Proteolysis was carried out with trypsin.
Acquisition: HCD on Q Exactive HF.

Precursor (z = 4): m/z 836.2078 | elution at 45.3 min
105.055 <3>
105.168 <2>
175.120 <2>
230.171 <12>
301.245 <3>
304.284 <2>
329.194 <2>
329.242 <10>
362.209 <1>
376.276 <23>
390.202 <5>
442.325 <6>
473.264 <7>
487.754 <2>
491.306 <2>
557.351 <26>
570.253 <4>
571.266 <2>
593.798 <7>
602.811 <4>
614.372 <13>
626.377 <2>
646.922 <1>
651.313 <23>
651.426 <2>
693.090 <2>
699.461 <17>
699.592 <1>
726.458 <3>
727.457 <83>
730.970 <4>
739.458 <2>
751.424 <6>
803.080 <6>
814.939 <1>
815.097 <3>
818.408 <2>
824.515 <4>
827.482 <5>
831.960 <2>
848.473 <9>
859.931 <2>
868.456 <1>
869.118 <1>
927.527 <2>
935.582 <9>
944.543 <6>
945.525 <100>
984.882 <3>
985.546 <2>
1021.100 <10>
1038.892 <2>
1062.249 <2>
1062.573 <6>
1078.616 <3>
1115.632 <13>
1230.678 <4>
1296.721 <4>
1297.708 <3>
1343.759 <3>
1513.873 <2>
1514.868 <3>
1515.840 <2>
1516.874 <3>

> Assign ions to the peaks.
230.171 (cleaved tag), 362.209 (a(1)), 376.276 (y(1)), 390.202 (b(1)), 487.754 (b(6) 2+), 593.798 (b(8) 2+), 626.377 (y(3)), 646.922 (y(7) 2+), 651.313 (b(9) 2+), 730.970 (y(9) 2+), 739.458 (y(4)), 803.080 (b(17) 3+), 818.408 (b(5)), 868.456 (b(19) 3+), 935.582 (y(6)), 984.882 (y(22) 3+), 1021.100 (y(14) 2+), 1078.616 (y(15) 2+), 1297.708 (y(19)-NH3 2+)

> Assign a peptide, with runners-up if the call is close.
(+229.16)-C(+57.02)PFPSRPDN(+0.98)GFVNYPAK(+229.16)PVLSYK(+229.16)
How sure: 0.99

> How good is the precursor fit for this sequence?
The computed m/z is 836.2044; the error is therefore +4.0 ppm.

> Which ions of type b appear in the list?
b1, b5, b6, b8, b9, b17 and b19.